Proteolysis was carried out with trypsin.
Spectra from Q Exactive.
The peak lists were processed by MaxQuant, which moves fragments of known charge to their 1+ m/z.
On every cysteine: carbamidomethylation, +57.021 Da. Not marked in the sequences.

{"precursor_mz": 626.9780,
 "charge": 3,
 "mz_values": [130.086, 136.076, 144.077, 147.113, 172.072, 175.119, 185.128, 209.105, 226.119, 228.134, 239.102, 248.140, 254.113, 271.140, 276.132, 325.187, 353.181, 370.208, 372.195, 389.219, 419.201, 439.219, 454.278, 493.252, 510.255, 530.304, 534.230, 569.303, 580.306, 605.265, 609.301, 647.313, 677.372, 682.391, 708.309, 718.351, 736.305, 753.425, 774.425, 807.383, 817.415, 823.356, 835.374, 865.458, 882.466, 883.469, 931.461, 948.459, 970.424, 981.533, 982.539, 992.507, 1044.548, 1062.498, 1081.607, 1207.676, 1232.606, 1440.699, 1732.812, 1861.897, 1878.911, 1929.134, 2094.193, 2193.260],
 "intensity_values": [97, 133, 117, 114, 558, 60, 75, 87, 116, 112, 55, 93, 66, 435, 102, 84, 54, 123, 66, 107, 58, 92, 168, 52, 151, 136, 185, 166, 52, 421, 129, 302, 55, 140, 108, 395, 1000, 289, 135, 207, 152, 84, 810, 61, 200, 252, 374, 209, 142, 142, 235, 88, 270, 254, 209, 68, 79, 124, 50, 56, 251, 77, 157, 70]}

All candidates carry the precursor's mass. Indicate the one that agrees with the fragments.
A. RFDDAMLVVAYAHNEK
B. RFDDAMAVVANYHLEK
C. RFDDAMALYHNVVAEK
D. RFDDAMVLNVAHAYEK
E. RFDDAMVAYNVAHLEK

Answer: D (RFDDAMVLNVAHAYEK). Count of matched b and y ions: 8 for A, 6 for B, 6 for C, 18 for D and 8 for E.

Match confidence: confident, 99%
Fragment ions:
- y1-17, 130.086
- immonium Y, 136.076
- b2-17^2, 144.077
- y1, 147.113
- int. LN, 228.134
- b3, 419.201
- y3, 439.219
- y4, 510.255
- b4, 534.230
- b5, 605.265
- y5, 647.313
- a6, 708.309
- y6, 718.351
- b6, 736.305
- a7, 807.383
- y7, 817.415
- b7, 835.374
- y8, 931.461
- b8, 948.459
- y9, 1044.548
- b9, 1062.498
- b11, 1232.606
- b13, 1440.699
- b15, 1732.812
- precursor, 1878.911